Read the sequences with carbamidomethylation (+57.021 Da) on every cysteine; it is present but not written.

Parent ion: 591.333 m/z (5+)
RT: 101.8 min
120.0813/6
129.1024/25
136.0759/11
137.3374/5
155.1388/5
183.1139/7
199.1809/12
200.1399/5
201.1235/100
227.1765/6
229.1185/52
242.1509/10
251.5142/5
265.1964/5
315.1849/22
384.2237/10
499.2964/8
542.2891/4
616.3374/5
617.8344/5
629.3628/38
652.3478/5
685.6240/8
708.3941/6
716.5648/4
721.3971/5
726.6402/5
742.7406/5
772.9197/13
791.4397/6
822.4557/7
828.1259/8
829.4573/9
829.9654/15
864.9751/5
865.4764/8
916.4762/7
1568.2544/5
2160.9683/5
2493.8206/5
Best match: DLILQKGITQNALDYMKKHIPSAKNL (tentative, 60%)
Precursor neutral mass: 2951.629 Da
Ion assignments: y6 at 629.3628 | y6++ at 315.1849 | y13++ at 772.9197 | y14++ at 829.4573 | y15++ at 864.9751 | b2 at 229.1185 | a2 at 201.1235 | internal LI-CO at 199.1809 | internal AK at 200.1399 | internal LI at 227.1765 | internal LQ at 242.1509 | internal PSAK at 384.2237 | imm Y at 136.0759 | y14++ 13C at 829.9654 | y15++ 13C at 865.4764

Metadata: Digestion protease: Asp-N. MS/MS on Orbitrap Exploris 480, fragmentation by HCD.